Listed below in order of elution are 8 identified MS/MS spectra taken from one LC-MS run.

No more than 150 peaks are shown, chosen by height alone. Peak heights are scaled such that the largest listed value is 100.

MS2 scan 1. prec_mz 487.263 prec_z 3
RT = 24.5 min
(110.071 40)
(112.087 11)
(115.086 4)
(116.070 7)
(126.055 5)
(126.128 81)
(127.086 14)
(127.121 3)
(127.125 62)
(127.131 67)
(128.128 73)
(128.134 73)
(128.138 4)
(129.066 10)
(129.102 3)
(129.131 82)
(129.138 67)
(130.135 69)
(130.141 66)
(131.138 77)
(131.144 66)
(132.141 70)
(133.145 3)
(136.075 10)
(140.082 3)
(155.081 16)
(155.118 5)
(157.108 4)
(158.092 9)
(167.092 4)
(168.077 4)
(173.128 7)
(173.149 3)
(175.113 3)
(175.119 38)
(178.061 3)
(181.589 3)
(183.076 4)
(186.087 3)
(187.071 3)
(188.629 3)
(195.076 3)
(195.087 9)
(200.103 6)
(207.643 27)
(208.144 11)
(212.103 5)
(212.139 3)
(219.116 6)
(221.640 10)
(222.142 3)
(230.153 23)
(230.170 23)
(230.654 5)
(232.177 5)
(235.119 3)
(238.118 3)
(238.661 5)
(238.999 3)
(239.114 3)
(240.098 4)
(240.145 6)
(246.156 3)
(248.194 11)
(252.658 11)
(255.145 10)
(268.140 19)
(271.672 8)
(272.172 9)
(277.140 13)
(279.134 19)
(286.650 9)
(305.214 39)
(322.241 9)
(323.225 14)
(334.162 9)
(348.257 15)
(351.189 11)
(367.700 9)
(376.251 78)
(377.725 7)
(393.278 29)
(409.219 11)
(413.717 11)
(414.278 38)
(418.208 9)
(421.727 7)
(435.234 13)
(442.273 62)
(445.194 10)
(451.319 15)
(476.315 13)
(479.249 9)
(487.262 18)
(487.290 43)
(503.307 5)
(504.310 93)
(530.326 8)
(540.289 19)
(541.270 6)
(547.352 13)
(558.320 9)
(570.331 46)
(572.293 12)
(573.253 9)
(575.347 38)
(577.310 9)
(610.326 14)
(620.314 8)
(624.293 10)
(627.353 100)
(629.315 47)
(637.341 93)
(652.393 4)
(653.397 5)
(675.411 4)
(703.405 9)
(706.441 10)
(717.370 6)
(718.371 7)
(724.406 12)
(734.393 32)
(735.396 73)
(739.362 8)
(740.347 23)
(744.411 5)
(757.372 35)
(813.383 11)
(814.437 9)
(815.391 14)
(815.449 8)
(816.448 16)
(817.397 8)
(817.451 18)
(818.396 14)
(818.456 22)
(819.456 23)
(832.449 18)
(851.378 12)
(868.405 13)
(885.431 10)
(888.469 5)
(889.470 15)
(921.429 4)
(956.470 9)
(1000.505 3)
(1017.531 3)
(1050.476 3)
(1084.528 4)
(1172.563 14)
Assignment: [TMTpro]-AQAQQGHRPY (secure)
Annotated peaks: 110.071 imm H, 112.087 imm R-NH3, 126.128 tag reporter, 127.121 tag reporter, 127.125 tag reporter, 127.131 tag reporter, 128.128 tag reporter, 128.134 tag reporter, 128.138 tag reporter, 129.131 tag reporter, 129.138 tag reporter, 130.135 tag reporter, 130.141 tag reporter, 131.138 tag reporter, 131.144 tag reporter, 132.141 tag reporter, 133.145 tag reporter, 136.075 imm Y, 279.134 y2, 286.650 y4²⁺, 305.214 cleaved tag, 348.257 a1, 351.189 internal-GHR, 376.251 b1, 418.208 y3-NH3, 435.234 y3, 476.315 a2, 479.249 internal-QGHR, 487.262 parent³⁺, 504.310 b2, 547.352 a3, 558.320 b3-NH3, 572.293 y4, 575.347 b3, 629.315 y5, 675.411 a4, 703.405 b4, 740.347 y6-NH3, 757.372 y6, 814.437 b5-NH3, 868.405 y7-NH3, 885.431 y7, 956.470 y8, 1084.528 y9

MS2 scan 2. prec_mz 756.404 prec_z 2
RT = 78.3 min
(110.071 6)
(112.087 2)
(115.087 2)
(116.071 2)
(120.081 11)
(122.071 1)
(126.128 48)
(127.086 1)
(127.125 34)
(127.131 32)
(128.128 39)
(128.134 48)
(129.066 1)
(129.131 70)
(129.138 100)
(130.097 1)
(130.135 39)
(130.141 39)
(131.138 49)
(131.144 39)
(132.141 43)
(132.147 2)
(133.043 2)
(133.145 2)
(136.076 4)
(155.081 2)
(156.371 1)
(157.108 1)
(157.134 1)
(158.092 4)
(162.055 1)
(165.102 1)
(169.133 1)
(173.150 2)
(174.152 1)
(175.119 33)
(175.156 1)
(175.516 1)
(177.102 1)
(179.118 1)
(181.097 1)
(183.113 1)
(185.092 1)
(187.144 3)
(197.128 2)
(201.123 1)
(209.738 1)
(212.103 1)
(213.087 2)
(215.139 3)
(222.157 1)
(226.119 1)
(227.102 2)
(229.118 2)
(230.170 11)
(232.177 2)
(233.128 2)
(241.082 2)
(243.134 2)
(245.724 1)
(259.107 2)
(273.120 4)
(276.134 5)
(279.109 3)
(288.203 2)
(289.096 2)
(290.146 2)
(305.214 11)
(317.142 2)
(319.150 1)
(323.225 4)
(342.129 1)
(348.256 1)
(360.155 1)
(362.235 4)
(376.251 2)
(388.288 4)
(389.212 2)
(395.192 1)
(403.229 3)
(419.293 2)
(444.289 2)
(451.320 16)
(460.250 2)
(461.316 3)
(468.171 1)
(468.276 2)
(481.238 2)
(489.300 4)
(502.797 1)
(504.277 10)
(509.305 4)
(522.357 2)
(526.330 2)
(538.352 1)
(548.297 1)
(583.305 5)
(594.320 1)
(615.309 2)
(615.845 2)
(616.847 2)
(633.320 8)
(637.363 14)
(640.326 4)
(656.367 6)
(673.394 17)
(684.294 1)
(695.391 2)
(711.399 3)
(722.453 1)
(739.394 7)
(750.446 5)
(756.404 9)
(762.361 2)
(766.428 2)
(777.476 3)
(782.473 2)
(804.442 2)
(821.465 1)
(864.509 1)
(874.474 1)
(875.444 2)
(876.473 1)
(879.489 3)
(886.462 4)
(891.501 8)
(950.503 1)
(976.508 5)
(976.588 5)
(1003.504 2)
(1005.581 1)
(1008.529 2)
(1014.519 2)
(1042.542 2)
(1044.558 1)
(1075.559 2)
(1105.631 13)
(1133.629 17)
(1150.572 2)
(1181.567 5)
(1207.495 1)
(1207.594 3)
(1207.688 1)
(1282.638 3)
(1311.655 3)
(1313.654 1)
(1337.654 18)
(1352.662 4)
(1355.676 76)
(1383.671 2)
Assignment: [TMTpro]-GFQIEETIDR (secure)
Annotated peaks: 112.087 imm R-NH3, 120.081 imm F, 126.128 tag reporter, 127.125 tag reporter, 127.131 tag reporter, 128.128 tag reporter, 128.134 tag reporter, 129.131 tag reporter, 129.138 tag reporter, 130.135 tag reporter, 130.141 tag reporter, 131.138 tag reporter, 131.144 tag reporter, 132.141 tag reporter, 132.147 tag reporter, 133.145 tag reporter, 157.108 y1-H2O, 158.092 y1-NH3, 175.119 y1, 273.120 y2-NH3, 290.146 y2, 305.214 cleaved tag, 362.235 b1, 403.229 y3, 504.277 y4, 509.305 b2, 615.309 y5-H2O, 633.320 y5, 637.363 b3, 722.453 a4, 750.446 b4, 756.404 parent²⁺, 762.361 y6, 875.444 y7, 879.489 b5, 1003.504 y8, 1008.529 b6, 1150.572 y9

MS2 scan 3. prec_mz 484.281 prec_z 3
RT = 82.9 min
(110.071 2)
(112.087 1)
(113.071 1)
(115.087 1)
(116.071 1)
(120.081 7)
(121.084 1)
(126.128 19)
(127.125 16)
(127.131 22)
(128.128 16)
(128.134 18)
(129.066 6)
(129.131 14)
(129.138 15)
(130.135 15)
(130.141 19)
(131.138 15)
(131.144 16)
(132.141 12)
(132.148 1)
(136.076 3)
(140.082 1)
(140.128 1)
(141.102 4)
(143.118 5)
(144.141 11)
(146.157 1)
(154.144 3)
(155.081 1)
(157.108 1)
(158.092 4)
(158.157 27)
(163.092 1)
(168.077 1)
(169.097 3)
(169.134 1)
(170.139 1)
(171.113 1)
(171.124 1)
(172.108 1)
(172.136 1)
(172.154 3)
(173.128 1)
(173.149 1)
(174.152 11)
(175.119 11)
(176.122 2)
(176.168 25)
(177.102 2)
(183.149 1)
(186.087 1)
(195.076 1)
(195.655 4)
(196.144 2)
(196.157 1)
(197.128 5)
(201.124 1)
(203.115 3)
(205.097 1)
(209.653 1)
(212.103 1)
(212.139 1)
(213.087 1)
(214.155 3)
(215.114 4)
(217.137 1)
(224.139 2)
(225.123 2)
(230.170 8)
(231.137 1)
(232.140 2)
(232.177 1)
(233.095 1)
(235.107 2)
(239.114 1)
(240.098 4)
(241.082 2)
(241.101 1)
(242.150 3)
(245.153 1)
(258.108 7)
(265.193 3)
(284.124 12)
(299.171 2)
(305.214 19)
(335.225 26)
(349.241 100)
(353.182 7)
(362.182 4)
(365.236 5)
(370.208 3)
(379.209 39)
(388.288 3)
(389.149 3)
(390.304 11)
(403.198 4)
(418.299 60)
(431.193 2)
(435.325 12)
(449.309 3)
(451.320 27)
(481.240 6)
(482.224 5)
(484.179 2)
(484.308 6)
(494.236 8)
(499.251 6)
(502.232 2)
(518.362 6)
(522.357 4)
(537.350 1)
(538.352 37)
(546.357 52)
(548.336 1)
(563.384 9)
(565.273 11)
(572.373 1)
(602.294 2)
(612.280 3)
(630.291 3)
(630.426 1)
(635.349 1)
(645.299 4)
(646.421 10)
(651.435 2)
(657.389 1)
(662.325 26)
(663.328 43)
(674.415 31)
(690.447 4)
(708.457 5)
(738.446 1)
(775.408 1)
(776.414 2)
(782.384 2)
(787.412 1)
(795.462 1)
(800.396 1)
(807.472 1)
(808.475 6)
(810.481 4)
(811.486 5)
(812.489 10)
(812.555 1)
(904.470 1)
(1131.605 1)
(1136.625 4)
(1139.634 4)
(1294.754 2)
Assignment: [TMTpro]-LQQLPADFGR isolated at M+2 (secure)
Annotated peaks: 112.087 imm R-NH3, 120.081 imm F, 121.084 imm F iso1, 126.128 tag reporter, 127.125 tag reporter, 127.131 tag reporter, 128.128 tag reporter, 128.134 tag reporter, 129.131 tag reporter, 129.138 tag reporter, 130.135 tag reporter, 130.141 tag reporter, 131.138 tag reporter, 131.144 tag reporter, 132.141 tag reporter, 132.148 tag reporter, 157.108 y1-H2O, 158.092 y1-NH3, 175.119 y1, 176.122 y1 iso1, 215.114 y2-NH3, 232.140 y2, 284.124 internal-PAD, 305.214 cleaved tag, 362.182 y3-NH3, 370.208 internal-QQL, 379.209 y3, 390.304 a1, 418.299 b1, 431.193 internal-PADF, 494.236 y4, 518.362 a2, 546.357 b2, 565.273 y5, 645.299 y6-NH3, 646.421 a3, 657.389 b3-NH3, 662.325 y6, 663.328 y6 iso1, 674.415 b3, 775.408 y7, 776.414 y7 iso1

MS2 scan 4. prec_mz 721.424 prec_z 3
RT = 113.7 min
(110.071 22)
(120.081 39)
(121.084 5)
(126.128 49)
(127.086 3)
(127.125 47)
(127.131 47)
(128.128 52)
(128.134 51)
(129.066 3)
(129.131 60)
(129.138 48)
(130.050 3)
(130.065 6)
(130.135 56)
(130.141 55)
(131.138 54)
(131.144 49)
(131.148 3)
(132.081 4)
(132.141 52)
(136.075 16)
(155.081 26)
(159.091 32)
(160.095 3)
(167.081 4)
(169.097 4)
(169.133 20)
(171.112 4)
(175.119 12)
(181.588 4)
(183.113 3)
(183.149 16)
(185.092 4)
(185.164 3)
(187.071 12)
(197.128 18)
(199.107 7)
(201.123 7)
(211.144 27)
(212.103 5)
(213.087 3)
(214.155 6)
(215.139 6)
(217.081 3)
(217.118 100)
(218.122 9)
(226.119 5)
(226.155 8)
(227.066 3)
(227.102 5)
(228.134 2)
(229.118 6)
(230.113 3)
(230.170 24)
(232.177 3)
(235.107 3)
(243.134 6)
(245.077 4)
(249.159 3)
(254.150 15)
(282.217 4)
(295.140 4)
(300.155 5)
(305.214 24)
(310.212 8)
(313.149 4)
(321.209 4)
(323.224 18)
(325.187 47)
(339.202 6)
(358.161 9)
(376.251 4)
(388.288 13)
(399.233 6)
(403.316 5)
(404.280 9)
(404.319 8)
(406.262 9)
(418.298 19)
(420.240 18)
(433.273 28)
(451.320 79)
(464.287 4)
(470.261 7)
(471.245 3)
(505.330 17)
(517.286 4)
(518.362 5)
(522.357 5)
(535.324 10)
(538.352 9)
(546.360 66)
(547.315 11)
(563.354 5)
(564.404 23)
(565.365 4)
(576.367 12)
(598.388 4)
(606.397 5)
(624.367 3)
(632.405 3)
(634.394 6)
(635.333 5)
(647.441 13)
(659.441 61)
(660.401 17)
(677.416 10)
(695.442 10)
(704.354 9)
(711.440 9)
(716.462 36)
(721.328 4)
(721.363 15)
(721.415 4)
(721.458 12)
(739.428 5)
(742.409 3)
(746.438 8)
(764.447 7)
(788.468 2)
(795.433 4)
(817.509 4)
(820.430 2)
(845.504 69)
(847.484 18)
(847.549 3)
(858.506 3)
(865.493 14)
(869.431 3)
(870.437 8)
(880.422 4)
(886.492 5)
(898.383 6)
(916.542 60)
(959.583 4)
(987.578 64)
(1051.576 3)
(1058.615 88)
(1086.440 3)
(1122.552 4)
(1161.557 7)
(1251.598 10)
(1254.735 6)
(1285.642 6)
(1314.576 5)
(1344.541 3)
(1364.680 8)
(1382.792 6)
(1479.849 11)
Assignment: [TMTpro]-QILGEAAAPVQPLVPGVPT isolated at M+1 (secure)
Annotated peaks: 126.128 tag reporter, 127.125 tag reporter, 127.131 tag reporter, 128.128 tag reporter, 128.134 tag reporter, 129.131 tag reporter, 129.138 tag reporter, 130.135 tag reporter, 130.141 tag reporter, 131.138 tag reporter, 131.144 tag reporter, 131.148 tag reporter, 132.141 tag reporter, 199.107 y2-H2O, 217.118 y2, 218.122 y2 iso1, 254.150 internal-VPG, 300.155 internal-LGE, 305.214 cleaved tag, 310.212 internal-PLV, 325.187 internal-PVQ, 339.202 internal-QPL, 433.273 b1, 464.287 internal-PLVPG, 470.261 y5, 518.362 a2, 535.324 internal-PVQPL, 546.360 b2, 563.354 internal-PLVPGV, 634.394 internal-PVQPLV, 659.441 b3, 716.462 b4, 817.509 a5, 845.504 b5, 916.542 b6, 959.583 a7, 987.578 b7, 1058.615 b8, 1254.735 b10, 1382.792 b11, 1479.849 b12

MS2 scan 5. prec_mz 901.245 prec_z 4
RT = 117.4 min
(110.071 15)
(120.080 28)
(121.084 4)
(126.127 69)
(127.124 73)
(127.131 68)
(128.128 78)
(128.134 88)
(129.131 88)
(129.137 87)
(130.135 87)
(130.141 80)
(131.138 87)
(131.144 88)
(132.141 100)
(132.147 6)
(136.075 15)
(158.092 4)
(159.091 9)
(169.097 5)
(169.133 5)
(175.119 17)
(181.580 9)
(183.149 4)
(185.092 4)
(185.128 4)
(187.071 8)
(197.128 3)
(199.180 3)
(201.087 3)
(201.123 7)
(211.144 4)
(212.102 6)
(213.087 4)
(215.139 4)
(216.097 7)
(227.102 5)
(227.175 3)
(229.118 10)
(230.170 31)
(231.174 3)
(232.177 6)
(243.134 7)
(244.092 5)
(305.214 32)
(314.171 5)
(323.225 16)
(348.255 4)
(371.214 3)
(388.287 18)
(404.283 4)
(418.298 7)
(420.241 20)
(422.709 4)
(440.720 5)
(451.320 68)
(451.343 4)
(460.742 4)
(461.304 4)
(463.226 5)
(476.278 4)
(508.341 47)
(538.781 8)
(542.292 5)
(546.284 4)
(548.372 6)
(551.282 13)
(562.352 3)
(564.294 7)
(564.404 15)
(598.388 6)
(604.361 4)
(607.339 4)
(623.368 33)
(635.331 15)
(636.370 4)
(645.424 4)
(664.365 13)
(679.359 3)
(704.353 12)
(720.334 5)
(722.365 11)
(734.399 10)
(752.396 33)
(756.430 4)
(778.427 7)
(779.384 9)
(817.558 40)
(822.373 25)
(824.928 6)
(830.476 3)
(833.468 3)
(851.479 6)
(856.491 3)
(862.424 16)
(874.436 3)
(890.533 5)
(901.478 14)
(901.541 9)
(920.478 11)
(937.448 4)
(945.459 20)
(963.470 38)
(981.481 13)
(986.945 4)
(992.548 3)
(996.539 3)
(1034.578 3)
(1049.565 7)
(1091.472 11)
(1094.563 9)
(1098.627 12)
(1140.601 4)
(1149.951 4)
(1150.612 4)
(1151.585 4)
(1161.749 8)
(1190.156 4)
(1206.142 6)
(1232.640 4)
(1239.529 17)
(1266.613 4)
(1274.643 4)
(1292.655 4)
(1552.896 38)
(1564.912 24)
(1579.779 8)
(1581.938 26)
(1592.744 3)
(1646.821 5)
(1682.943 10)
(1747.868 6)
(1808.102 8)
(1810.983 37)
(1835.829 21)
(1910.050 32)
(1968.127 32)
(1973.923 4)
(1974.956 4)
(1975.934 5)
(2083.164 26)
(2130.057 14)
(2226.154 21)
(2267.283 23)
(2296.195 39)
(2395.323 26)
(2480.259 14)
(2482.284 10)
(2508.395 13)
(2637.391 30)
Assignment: [TMTpro]-NGFEPASLK[TMTpro]EEVGEEAIVELVEN[Deamidated]GK[TMTpro] isolated at M+1 (probable)
Annotated peaks: 120.080 imm F, 121.084 imm F iso1, 126.127 tag reporter, 127.124 tag reporter, 127.131 tag reporter, 128.128 tag reporter, 128.134 tag reporter, 129.131 tag reporter, 129.137 tag reporter, 130.135 tag reporter, 130.141 tag reporter, 131.138 tag reporter, 131.144 tag reporter, 132.141 tag reporter, 132.147 tag reporter, 305.214 cleaved tag, 314.171 internal-EAI, 451.320 y1, 476.278 b2, 508.341 y2, 623.368 y3, 734.399 y4-H2O, 752.396 b4, 833.468 y5-H2O, 851.479 y5, 920.478 b6, 1552.896 b9, 1810.983 b11, 1910.050 b12, 2296.195 b16, 2637.391 b19

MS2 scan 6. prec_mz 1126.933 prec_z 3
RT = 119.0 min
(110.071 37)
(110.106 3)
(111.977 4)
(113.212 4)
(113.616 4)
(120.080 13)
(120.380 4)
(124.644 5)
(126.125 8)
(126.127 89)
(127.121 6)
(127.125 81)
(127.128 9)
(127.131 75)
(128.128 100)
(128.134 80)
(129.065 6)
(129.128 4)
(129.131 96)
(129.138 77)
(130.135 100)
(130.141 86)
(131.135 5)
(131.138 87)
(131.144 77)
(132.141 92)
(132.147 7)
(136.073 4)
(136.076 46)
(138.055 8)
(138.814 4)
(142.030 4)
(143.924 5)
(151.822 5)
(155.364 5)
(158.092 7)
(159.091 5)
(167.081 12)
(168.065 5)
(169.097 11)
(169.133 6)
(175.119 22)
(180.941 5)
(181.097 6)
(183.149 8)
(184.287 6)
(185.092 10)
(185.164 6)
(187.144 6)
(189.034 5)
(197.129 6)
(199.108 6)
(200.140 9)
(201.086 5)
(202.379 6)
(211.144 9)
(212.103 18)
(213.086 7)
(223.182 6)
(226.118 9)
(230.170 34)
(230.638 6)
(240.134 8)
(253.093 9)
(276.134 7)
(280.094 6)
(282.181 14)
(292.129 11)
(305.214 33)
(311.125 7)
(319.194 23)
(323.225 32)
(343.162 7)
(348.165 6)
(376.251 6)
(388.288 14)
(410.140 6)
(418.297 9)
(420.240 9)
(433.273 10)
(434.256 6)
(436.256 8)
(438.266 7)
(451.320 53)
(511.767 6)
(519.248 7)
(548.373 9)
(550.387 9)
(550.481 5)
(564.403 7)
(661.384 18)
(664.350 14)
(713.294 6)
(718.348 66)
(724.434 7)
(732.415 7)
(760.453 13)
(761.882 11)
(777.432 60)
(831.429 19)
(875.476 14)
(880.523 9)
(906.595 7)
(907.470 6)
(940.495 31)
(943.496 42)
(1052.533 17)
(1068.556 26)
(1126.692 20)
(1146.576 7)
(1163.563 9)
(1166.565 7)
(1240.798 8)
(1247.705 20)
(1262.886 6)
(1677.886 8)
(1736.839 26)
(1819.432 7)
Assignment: [TMTpro]-ETELYQYNILEMNAIPAAQGVLC[Carbamidomethyl]K[TMTpro] isolated at M+2 (probable)
Annotated peaks: 126.125 tag reporter, 126.127 tag reporter, 127.121 tag reporter, 127.125 tag reporter, 127.128 tag reporter, 127.131 tag reporter, 128.128 tag reporter, 128.134 tag reporter, 129.128 tag reporter, 129.131 tag reporter, 129.138 tag reporter, 130.135 tag reporter, 130.141 tag reporter, 131.135 tag reporter, 131.138 tag reporter, 131.144 tag reporter, 132.141 tag reporter, 132.147 tag reporter, 136.076 imm Y, 240.134 internal-PAA, 282.181 internal-AIP, 305.214 cleaved tag, 434.256 b1, 451.320 y1, 664.350 b3, 724.434 y3, 777.432 b4, 880.523 y5, 940.495 b5, 1068.556 b6, 1247.705 y9

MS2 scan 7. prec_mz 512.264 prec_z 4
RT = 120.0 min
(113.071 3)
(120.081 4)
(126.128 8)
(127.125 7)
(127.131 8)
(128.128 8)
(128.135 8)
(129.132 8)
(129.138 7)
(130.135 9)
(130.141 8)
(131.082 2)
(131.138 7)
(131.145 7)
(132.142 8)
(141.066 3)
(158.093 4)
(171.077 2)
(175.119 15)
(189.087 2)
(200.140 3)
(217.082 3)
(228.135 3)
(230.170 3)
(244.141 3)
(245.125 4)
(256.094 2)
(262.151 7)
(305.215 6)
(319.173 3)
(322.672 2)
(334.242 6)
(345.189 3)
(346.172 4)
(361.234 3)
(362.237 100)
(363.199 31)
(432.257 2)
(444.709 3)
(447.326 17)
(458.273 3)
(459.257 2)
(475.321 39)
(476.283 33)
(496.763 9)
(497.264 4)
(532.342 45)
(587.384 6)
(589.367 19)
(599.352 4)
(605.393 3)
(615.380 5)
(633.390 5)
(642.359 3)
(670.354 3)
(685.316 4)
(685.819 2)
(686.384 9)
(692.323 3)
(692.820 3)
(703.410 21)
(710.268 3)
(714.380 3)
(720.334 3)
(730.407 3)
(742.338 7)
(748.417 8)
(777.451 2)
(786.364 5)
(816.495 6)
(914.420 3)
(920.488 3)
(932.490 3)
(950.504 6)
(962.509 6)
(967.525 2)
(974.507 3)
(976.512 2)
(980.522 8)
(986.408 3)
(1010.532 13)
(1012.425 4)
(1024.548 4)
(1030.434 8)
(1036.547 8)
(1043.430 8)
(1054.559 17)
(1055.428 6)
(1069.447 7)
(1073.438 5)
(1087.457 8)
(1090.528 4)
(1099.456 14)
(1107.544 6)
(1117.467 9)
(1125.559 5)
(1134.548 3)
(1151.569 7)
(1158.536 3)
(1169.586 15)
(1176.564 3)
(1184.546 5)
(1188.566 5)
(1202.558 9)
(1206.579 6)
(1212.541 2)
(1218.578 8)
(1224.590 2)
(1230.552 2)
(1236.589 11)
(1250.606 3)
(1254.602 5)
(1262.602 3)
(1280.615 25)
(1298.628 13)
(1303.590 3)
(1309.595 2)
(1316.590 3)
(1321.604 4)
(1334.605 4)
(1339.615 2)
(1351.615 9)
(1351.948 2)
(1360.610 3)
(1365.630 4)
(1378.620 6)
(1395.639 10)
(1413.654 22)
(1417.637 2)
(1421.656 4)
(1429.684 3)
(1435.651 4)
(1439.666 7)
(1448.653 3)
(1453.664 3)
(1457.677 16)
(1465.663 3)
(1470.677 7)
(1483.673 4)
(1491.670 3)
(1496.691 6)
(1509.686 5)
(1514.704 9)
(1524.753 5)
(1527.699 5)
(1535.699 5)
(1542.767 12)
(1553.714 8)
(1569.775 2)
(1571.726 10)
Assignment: [TMTpro]-GLGTDEDSILNLLTSR with a calcium ion in place of two protons (+37.947 Da); the site is not settled (probable)
Annotated peaks: 126.128 tag reporter, 127.125 tag reporter, 127.131 tag reporter, 128.128 tag reporter, 128.135 tag reporter, 129.132 tag reporter, 129.138 tag reporter, 130.135 tag reporter, 130.141 tag reporter, 131.138 tag reporter, 131.145 tag reporter, 132.142 tag reporter, 158.093 y1-NH3, 171.077 internal-TS-H2O, 175.119 y1, 189.087 internal-TS, 200.140 internal-LN-CO, 217.082 internal-TD, 228.135 internal-LN, 244.141 y2-H2O, 245.125 y2-NH3, 262.151 y2, 305.215 cleaved tag, 334.242 a1, 345.189 y3-H2O, 346.172 y3-NH3, 362.237 b1, 363.199 y3, 447.326 a2, 458.273 y4-H2O, 459.257 y4-NH3, 475.321 b2, 476.283 y4, 532.342 b3, 589.367 y5, 605.393 a4, 615.380 b4-H2O, 633.390 b4, 686.384 y6-NH3, 703.410 y6, 730.407 b5-H2O, 748.417 b5, 786.364 y14²⁺, 816.495 y7, 1012.425 b7-H2O, 1030.434 b7, 1099.456 b8-H2O, 1117.467 b8, 1151.569 y10-H2O, 1169.586 y10, 1202.558 a9, 1212.541 b9-H2O, 1230.552 b9, 1280.615 y11-H2O, 1298.628 y11, 1395.639 y12-H2O, 1413.654 y12, 1429.684 a11, 1439.666 b11-H2O, 1457.677 b11, 1496.691 y13-H2O, 1514.704 y13, 1571.726 y14

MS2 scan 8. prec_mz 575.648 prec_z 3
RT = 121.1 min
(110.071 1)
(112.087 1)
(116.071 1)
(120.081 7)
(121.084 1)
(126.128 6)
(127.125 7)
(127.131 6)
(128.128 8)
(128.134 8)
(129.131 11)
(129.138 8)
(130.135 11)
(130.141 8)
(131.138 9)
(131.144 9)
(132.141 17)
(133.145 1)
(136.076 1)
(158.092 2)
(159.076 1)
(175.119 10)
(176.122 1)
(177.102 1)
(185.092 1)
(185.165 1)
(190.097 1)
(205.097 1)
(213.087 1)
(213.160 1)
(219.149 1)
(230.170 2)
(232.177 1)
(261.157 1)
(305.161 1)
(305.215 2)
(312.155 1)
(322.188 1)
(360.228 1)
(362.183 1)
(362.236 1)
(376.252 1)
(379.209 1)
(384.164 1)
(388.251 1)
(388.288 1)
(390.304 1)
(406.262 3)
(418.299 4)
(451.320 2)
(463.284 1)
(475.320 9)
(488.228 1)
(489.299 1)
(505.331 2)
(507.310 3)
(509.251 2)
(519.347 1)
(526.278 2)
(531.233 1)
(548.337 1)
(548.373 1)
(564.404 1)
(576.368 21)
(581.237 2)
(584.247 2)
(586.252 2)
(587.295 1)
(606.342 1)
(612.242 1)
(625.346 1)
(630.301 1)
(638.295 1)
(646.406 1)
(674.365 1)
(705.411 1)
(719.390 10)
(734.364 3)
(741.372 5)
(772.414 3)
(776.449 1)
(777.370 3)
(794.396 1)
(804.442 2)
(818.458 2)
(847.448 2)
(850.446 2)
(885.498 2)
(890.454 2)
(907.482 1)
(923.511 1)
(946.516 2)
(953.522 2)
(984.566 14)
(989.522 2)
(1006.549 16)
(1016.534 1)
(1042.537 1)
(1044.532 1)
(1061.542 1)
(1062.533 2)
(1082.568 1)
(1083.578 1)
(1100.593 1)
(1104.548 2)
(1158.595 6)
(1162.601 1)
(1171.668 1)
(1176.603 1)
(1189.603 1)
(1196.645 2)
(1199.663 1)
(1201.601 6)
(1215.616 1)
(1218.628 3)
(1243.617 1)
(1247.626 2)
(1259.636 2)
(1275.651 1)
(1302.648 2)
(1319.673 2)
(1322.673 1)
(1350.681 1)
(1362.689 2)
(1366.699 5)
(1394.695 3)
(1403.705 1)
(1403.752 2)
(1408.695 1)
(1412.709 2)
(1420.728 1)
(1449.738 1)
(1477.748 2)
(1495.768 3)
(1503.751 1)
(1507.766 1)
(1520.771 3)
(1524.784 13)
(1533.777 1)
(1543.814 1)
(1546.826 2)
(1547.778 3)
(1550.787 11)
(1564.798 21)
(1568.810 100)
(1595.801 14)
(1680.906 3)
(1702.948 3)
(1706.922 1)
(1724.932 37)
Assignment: [TMTpro]-TTPDVIFVFGFR with a sodium ion in place of a proton (+21.982 Da); the site is not settled (probable)
Annotated peaks: 112.087 imm R-NH3, 120.081 imm F, 121.084 imm F iso1, 126.128 tag reporter, 127.125 tag reporter, 127.131 tag reporter, 128.128 tag reporter, 128.134 tag reporter, 129.131 tag reporter, 129.138 tag reporter, 130.135 tag reporter, 130.141 tag reporter, 131.138 tag reporter, 131.144 tag reporter, 132.141 tag reporter, 133.145 tag reporter, 158.092 y1-NH3, 175.119 y1, 176.122 y1 iso1, 305.161 y2-NH3, 305.215 cleaved tag, 322.188 y2, 362.183 y3-NH3, 379.209 y3, 406.262 b1, 489.299 b2-H2O, 507.310 b2, 509.251 y4-NH3, 526.278 y4, 625.346 y5, 741.372 b4, 772.414 y6, 885.498 y7, 953.522 b6, 984.566 y8, 1100.593 b7, 1104.548 y9-NH3, 1171.668 a8, 1199.663 b8, 1201.601 y10-NH3, 1218.628 y10, 1302.648 y11-NH3, 1319.673 y11, 1403.752 b10, 1724.932 parent

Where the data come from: Species of origin: Mus musculus. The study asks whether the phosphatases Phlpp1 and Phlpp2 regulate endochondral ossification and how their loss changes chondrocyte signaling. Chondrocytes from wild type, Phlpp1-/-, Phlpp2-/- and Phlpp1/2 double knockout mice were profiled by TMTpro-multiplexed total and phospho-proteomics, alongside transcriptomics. The protease used was trypsin. The instrument in this experiment was Orbitrap Fusion Lumos.